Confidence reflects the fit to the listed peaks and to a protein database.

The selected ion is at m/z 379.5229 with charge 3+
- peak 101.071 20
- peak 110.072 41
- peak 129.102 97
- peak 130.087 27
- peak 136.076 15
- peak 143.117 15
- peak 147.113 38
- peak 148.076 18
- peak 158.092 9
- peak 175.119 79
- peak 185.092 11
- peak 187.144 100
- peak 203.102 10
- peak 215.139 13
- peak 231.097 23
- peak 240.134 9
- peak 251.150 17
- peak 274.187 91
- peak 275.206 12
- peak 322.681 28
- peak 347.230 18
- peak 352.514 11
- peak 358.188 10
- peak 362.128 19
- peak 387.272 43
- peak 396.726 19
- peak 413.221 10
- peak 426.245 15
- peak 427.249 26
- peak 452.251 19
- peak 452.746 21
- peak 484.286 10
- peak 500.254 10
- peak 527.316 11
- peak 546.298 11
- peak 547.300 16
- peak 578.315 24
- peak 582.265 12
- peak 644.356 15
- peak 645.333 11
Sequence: M[+15.9949]MKDNNLVR
Probability correct: 50%
Also possible: MM[+15.9949]KDNNLVR (40%)
Observed mass: 1135.547 Da
Marked peaks, taking the likeliest candidate: y2 = 274.187, y1 = 175.119, y3 = 387.272, precursor-CH4SO 3+ = 358.188, y4-NH3 = 484.286, y1-NH3 = 158.092

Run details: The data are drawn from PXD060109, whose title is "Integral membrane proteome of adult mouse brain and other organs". The specimen is from Mus musculus. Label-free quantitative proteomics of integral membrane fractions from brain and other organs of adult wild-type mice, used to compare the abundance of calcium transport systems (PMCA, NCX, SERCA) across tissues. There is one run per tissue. Conditions of this sample: genotype: wild type; material: forebrain; extract: integral membrane fraction (carbonate-extracted); time: adult. Proteins were digested with trypsin.